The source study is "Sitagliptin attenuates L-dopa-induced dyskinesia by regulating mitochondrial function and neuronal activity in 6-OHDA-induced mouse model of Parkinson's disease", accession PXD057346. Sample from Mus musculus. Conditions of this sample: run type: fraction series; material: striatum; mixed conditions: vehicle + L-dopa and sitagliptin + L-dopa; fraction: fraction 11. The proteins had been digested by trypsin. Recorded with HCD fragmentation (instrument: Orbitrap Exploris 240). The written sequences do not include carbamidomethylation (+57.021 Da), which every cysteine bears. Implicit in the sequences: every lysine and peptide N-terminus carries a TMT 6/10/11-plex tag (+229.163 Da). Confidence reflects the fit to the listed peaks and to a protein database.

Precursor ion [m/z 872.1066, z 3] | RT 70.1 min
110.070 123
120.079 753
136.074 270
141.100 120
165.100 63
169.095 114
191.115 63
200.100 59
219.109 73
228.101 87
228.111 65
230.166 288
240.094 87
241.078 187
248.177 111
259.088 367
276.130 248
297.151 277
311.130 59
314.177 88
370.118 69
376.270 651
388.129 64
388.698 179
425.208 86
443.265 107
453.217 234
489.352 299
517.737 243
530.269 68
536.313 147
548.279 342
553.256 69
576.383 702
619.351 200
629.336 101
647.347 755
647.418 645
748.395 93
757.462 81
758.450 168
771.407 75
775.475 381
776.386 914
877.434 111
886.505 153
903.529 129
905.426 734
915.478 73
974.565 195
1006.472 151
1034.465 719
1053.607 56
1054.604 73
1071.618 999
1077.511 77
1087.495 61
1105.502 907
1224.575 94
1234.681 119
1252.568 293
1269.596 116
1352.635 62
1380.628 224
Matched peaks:
- 376.270: y1
- 489.352: y2
- 576.383: y3
- 647.418: y4
- 775.475: y5
- 903.529: y6
- 974.565: y7
- 1071.618: y8
- 536.313: y8²⁺
- 1234.681: y9
- 548.279: b4
- 647.347: b5
- 776.386: b6
- 905.426: b7
- 1034.465: b8
- 1105.502: b9
- 1252.568: b10
- 1380.628: b11
- 757.462: y5-H2O
- 758.450: y5-NH3
- 886.505: y6-NH3
- 443.265: y6-H2O²⁺
- 1053.607: y8-H2O
- 530.269: b4-H2O
- 629.336: b5-H2O
- 1087.495: b9-H2O
- 619.351: a5
- 748.395: a6
- 877.434: a7
- 1006.472: a8
- 1077.511: a9
- 1224.575: a10
- 1352.635: a11
- 141.100: internal PA-CO
- 169.095: internal PA
- 191.115: internal AF-CO
- 200.100: internal AQ
- 219.109: internal AF
- 241.078: internal EE-H2O
- 259.088: internal EE
- 276.130: internal FQ
- 297.151: internal PAQ
- 370.118: internal EEE-H2O
- 388.129: internal EEE
- 425.208: internal PAQQ
- 120.079: Imm-F
- 136.074: Imm-Y
- 230.166: tag ion
- 1054.604: y8-H2O 13C
Peptide call: GSSSVEEEAFQYPAQQASLK
Reliability: 99%
Other possibilities: none found
Mass error: -13.3 ppm
Explained intensity: 89%
Bonds covered: 16 of 19
Source protein: High mobility group protein 2-like 1 (Hmgxb4, Q80Y32)
Taxon: Mus musculus